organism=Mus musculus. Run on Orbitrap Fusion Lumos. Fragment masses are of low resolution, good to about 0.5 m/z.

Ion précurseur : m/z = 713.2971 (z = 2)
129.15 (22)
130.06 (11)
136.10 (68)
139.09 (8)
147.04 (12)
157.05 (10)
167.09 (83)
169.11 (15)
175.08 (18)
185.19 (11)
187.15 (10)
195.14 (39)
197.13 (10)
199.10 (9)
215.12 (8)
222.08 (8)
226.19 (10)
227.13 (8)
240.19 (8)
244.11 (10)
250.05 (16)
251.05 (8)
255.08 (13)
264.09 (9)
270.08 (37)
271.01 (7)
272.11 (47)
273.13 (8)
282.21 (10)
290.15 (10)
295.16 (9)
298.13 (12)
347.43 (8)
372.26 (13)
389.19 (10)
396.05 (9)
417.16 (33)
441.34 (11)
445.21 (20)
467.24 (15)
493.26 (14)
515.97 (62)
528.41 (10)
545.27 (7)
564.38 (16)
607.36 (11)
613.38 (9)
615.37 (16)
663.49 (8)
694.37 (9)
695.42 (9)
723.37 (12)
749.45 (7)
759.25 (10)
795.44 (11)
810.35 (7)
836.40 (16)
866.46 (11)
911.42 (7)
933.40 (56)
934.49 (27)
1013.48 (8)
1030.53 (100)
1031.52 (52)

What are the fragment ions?
1030.53 (y9); 515.97 (y9^2); 933.40 (y8); 1031.52 (y9 M+1); 272.11 (y2); 934.49 (y8 M+1); 175.08 (y1); 836.40 (y7); 564.38 (y10^2); 467.24 (y8^2); 493.26 (b4); 298.13 (b3-98); 157.05 (y1-18); 396.05 (b3); 1013.48 (y9-17); 911.42 (b8); 749.45 (y6)

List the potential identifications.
{"MS(+79.97)PPPSSFNEPR": "99%"}

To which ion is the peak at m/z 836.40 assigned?
The ion y7 accounts for m/z 836.40: the last 7 residues (SSFNEPR), charge 1+.